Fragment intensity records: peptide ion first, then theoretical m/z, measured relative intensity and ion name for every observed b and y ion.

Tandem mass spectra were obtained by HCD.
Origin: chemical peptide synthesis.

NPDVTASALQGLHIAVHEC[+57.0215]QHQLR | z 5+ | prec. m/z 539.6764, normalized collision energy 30
175.12 [16] y1, 212.10 [24] b2, 277.16 [4] y4^2, 327.13 [6] b3, 369.84 [4] y8^3
416.26 [6] y3, 426.20 [25] b4, 485.73 [16] y7^2, 509.92 [43] y12^3, 527.25 [8] b5
547.62 [6] y13^3, 553.32 [8] y4, 554.26 [31] y8^2, 566.63 [100] y14^3, 598.28 [18] b6
603.79 [6] y9^2, 609.31 [55] y15^3, 639.31 [55] y10^2, 647.01 [94] y16^3, 670.69 [51] y17^3
681.38 [8] y5, 695.85 [45] y11^2, 699.70 [67] y18^3, 723.38 [6] y19^3, 756.35 [14] b8
764.38 [57] y12^2, 820.93 [6] y13^2, 841.41 [18] y6, 849.44 [78] y14^2, 913.47 [18] y15^2
970.01 [8] y16^2, 970.45 [16] y7, 1107.51 [6] y8, 1277.62 [6] y10

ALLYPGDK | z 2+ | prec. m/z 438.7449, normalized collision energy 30
147.11 [2] y1, 185.13 [26] b2, 262.14 [5] y2, 298.21 [6] b3, 319.16 [6] y3
416.21 [100] y4, 579.28 [27] y5, 692.36 [32] y6, 805.45 [2] y7

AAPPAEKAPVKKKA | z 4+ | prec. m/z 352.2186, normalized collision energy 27
143.08 [18] b2, 218.15 [7] y2, 240.13 [2] b3, 335.73 [20] y6^2, 346.24 [5] y3
371.25 [6] y7^2, 389.58 [36] y11^3, 421.93 [100] y12^3, 435.30 [2] y8^2, 445.61 [3] y13^3
474.34 [7] y4, 499.82 [4] y9^2, 535.34 [9] y10^2, 573.41 [3] y5, 583.87 [57] y11^2
632.39 [1] y12^2, 670.46 [12] y6, 741.50 [5] y7, 869.59 [2] y8

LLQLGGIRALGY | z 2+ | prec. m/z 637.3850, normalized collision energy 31
182.08 [10] y1, 227.18 [25] b2, 239.10 [14] y2, 355.23 [42] b3, 403.73 [2] y8^2
468.32 [4] b4, 579.32 [11] y5, 692.41 [3] y6, 749.43 [17] y7, 806.45 [100] y8
851.55 [2] b8, 919.54 [63] y9, 922.58 [3] b9, 1035.67 [6] b10, 1047.59 [33] y10
1092.69 [3] b11, 1160.68 [5] y11

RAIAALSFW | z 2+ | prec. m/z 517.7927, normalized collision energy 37
205.10 [100] y1, 341.23 [4] b3, 352.17 [30] y2, 412.27 [13] b4, 483.30 [43] b5
596.39 [38] b6, 683.42 [83] b7, 830.49 [37] b8

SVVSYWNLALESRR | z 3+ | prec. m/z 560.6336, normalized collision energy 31
175.12 [4] y1, 187.11 [32] b2, 286.18 [3] b3, 418.25 [2] y3, 479.78 [3] y8^2
572.81 [14] y9^2, 654.35 [18] y10^2, 697.86 [69] y11^2, 747.40 [100] y12^2

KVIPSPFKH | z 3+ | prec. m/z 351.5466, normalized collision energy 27
156.08 [100] y1, 228.17 [3] b2, 264.65 [60] y4^2, 284.17 [26] y2, 308.17 [1] y5^2
341.25 [84] b3, 356.69 [43] y6^2, 413.23 [9] y7^2, 431.24 [34] y3, 438.31 [27] b4
462.77 [1] y8^2, 525.34 [17] b5, 528.29 [95] y4, 615.32 [15] y5, 712.38 [28] y6

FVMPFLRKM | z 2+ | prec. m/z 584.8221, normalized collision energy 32
150.06 [3] y1, 247.14 [46] b2, 347.71 [2] y5^2, 378.18 [2] b3, 396.23 [33] y6^2
434.25 [1] y3, 461.75 [20] y7^2, 547.34 [4] y4, 694.41 [9] y5, 791.46 [100] y6
922.50 [37] y7, 1021.57 [3] y8

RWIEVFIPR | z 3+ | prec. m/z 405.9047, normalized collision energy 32
136.59 [2] y2^2, 175.12 [37] y1, 272.17 [87] y2, 316.20 [2] y5^2, 343.19 [15] b2
385.26 [34] y3, 456.27 [41] b3, 532.32 [91] y4, 585.31 [100] b4, 631.39 [22] y5
684.38 [23] b5, 760.44 [3] y6, 831.45 [10] b6

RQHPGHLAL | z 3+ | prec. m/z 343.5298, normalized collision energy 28
132.10 [18] y1, 203.14 [8] y2, 211.62 [2] b3^2, 285.17 [8] b2, 288.65 [4] b5^2
304.18 [2] y6^2, 357.18 [100] b6^2, 413.73 [12] b7^2, 422.23 [35] b3, 449.24 [3] b8^2
519.28 [2] b4, 576.30 [28] b5, 607.36 [2] y6, 713.36 [10] b6

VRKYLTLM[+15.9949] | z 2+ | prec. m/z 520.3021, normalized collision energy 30
166.05 [100] y1, 256.18 [5] b2, 279.14 [42] y2, 330.71 [2] b5^2, 380.18 [9] y3
381.24 [7] b6^2, 384.27 [4] b3, 437.78 [28] b7^2, 493.27 [2] y4, 547.34 [10] b4
660.42 [29] b5, 761.47 [25] b6, 874.55 [55] b7

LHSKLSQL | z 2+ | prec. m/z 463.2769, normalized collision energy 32
132.10 [16] y1, 251.15 [100] b2, 260.16 [8] y2, 338.18 [10] b3, 347.19 [7] y3
397.73 [29] b7^2, 406.73 [93] y7^2, 466.28 [12] b4, 579.36 [9] b5, 588.37 [8] y5
666.39 [6] b6, 675.40 [67] y6, 794.45 [6] b7, 812.46 [14] y7

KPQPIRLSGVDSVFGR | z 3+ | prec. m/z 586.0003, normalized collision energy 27
175.12 [4] y1, 226.15 [11] b2, 354.21 [7] b3, 360.73 [1] b6^2, 379.21 [3] y3
478.28 [2] y4, 538.83 [2] b10^2, 565.31 [15] y5, 596.35 [14] b11^2, 639.86 [1] b12^2
680.34 [5] y6, 689.40 [4] b13^2, 701.89 [67] y13^2, 762.93 [2] b14^2, 765.92 [28] y14^2
779.40 [2] y7, 791.44 [2] b15^2, 814.45 [100] y15^2, 836.43 [1] y8, 1036.54 [2] y10

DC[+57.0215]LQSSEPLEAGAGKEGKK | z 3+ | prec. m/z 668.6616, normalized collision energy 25
147.11 [3] y1, 276.06 [66] b2, 332.23 [2] y3, 389.15 [22] b3, 423.25 [2] y9^2
461.27 [1] y4, 517.21 [9] b4, 592.84 [22] y12^2, 604.24 [5] b5, 646.39 [2] y6
657.36 [9] y13^2, 691.27 [1] b6, 700.87 [29] y14^2, 744.39 [100] y15^2, 774.45 [4] y8
808.42 [76] y16^2, 820.31 [1] b7, 845.48 [5] y9, 864.96 [79] y17^2, 974.53 [3] y10
1184.66 [5] y12